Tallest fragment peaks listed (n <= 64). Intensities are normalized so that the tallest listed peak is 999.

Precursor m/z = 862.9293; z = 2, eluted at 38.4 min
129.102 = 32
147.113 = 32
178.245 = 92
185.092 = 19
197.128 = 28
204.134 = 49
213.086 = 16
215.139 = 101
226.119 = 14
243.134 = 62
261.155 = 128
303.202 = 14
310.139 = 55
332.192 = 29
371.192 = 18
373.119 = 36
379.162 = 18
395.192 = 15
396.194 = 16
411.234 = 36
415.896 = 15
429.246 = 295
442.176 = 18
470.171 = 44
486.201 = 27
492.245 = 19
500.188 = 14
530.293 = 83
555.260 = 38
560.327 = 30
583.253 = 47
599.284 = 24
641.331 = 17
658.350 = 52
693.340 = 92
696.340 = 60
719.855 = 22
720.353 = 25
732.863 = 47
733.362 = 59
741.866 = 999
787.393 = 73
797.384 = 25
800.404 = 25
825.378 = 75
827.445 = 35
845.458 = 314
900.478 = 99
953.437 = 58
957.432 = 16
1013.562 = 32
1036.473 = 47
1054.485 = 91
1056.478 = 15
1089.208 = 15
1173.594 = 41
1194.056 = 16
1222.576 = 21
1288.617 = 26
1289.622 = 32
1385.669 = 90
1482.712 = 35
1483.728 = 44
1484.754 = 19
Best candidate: ELPPDC[+57.0215]ILEQTPAGGK, near certain, 99%
Modified residues: carbamidomethylation on C6
Elemental formula: C74H121N19O26S
Monoisotopic mass: 1723.8451 Da
Precursor mass error: -0.6 ppm
Order not fixed by the main ion series: E1-L2
Fragment assignments: 147.113 y(1), 204.134 y(2), 261.155 y(3), 332.192 y(4), 429.246 y(5), 530.293 y(6), 658.350 y(7), 787.393 y(8), 900.478 y(9), 1013.562 y(10), 1173.594 y(11), 1288.617 y(12), 1385.669 y(13), 693.340 y(13)^2, 1482.712 y(14), 741.866 y(14)^2, 243.134 b(2), 825.378 b(7), 129.102 y(1)-H2O, 641.331 y(7)-NH3, 732.863 y(14)-H2O^2, 215.139 a(2), 797.384 a(7), 185.092 internal PD-CO, 213.086 internal PD, 226.119 internal PAG, 310.139 internal PPD, 371.192 internal LEQ, 373.119 internal PDC[+57.0215], 470.171 internal PPDC[+57.0215], 486.201 internal PDC[+57.0215]I, 583.253 internal PPDC[+57.0215]I, 599.284 internal PDC[+57.0215]IL, 696.340 internal PPDC[+57.0215]IL, 733.362 y(14)-H2O^2 iso1, 1289.622 y(12) iso1

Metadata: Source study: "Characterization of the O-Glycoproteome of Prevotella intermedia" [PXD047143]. The sample is from Prevotella intermedia ATCC 25611 = DSM 20706. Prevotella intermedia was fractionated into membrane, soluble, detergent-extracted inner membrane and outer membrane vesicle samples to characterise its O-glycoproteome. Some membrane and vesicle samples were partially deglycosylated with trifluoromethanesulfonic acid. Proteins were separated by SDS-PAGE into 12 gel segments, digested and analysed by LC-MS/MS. Experimental condition: strain: ATCC 25611. Protease for the digest: trypsin. Instrument used: Orbitrap Fusion Lumos.